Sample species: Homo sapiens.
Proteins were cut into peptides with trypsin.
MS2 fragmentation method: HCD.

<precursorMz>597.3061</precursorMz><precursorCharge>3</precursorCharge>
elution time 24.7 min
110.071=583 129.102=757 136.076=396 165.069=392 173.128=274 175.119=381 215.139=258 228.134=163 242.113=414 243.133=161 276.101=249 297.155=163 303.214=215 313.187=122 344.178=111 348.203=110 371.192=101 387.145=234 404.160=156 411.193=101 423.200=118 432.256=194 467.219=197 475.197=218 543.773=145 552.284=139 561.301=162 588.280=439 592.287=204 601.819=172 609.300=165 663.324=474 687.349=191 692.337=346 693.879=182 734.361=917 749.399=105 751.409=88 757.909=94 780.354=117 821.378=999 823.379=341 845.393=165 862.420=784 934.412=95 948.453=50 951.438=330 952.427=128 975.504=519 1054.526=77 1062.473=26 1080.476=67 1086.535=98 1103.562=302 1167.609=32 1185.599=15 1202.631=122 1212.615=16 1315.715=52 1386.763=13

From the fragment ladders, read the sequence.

At charge 3+, a precursor m/z of 597.3061 gives a neutral mass of 1788.896 Da.

The y-ion series, read from the C-terminus, with a start of 19.018 (water plus a proton):
y1 175.119: +156.101 = R
y2 303.214: +128.095 = K
y3 432.256: +129.042 = E
y4 592.287: +160.031 = C(+57.02)
y5 663.324: +71.037 = A
y6 734.361: +71.037 = A
y7 862.420: +128.059 = Q
y8 975.504: +113.084 = L/I
y9 1103.562: +128.058 = Q
y10 1202.631: +99.069 = V
y11 1315.715: +113.084 = L/I
y12 1386.763: +71.048 = A
Remainder from the last y ion to MH+: 403.14 = an unread stretch

Series: b; read from: N-terminus; start: a proton (1.007):
b2 276.101: +275.094 = tentatively M(+15.99) + Q, order unknown
b3 404.160: +128.059 = Q
b4 475.197: +71.037 = A
b5 588.280: +113.083 = L/I
b6 687.349: +99.069 = V

From these steps alone: {275.094}QALVQLQAAC(+57.02)EKR. Each L may be isoleucine.

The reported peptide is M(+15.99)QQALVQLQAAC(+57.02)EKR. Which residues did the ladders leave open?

The gap of 275.094 is M(+15.99)Q, calculated 275.094.
Its calculated mass is 1788.897 Da, and the precursor gives 1788.896.

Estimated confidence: 0.99
Matched peaks:
| m/z | ion |
|---|---|
| 175.119 | y1 |
| 303.214 | y2 |
| 432.256 | y3 |
| 592.287 | y4 |
| 663.324 | y5 |
| 734.361 | y6 |
| 862.420 | y7 |
| 975.504 | y8 |
| 1103.562 | y9 |
| 552.284 | y9^2 |
| 1202.631 | y10 |
| 601.819 | y10^2 |
| 1315.715 | y11 |
| 1386.763 | y12 |
| 693.879 | y12^2 |
| 757.909 | y13^2 |
| 276.101 | b2 |
| 404.160 | b3 |
| 475.197 | b4 |
| 588.280 | b5 |
| 687.349 | b6 |
| 845.393 | y7-NH3 |
| 423.200 | y7-NH3^2 |
| 1086.535 | y9-NH3 |
| 543.773 | y9-NH3^2 |
| 1185.599 | y10-NH3 |
| 749.399 | y13-NH3^2 |
| 751.409 | b7-CH4SO |
| 228.134 | internal VQ |
| 313.187 | internal QAL |